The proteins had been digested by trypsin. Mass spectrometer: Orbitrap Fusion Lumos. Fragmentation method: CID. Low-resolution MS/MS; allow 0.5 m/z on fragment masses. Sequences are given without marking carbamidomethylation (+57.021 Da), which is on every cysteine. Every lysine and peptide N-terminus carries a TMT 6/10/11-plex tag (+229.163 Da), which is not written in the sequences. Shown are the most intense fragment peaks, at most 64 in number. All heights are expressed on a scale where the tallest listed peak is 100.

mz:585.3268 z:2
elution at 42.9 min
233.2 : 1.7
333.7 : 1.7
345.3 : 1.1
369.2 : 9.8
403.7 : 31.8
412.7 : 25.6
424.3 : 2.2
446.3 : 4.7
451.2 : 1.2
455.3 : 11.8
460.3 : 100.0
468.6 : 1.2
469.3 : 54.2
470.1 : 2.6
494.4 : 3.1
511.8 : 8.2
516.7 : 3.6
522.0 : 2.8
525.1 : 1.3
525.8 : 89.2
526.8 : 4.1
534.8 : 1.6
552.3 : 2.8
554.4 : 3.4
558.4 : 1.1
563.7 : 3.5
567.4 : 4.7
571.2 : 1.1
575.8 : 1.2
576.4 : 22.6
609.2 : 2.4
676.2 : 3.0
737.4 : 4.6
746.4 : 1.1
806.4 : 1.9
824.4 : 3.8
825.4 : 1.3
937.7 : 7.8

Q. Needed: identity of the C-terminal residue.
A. T = threonine.

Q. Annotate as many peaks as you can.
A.
233.2  y2 +LT
424.3  b2 +GH
552.3  b4 +GA
737.4  b7 +GGA
369.2  b7++
824.4  b8 +S
412.7  b8++
937.7  b9 +I
469.3  b9++
525.8  b10++ +L
806.4  b8-H2O
403.7  b8-H2O++
460.3  b9-H2O++
576.4  precursor-H2O++
825.4  b8 isotope

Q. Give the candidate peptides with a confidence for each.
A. GHGAGGASILT
Confidence: 0.99

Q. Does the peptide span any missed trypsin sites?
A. None were missed.